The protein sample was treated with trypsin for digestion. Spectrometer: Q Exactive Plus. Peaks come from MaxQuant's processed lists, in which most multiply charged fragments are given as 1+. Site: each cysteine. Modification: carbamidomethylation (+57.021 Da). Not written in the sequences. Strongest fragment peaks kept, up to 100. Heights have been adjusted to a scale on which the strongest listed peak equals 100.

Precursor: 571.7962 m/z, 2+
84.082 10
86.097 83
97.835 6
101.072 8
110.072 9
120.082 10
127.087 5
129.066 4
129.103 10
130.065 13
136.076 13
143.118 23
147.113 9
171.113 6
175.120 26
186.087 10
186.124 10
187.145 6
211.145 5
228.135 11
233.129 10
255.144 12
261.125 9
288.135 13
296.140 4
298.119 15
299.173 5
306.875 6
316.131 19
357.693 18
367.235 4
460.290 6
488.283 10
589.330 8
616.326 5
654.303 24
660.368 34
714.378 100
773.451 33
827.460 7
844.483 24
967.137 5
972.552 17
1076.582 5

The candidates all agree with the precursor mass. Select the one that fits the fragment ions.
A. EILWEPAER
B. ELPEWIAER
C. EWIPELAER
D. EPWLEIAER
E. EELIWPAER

EWIPELAER, candidate C.

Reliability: 95%
Matched peaks: 86.097: L/I immonium; 175.120: y1; 211.145: int IP; 288.135: a2; 298.119: b2-H2O; 316.131: b2; 357.693: y6++; 488.283: y4; 714.378: y6; 827.460: y7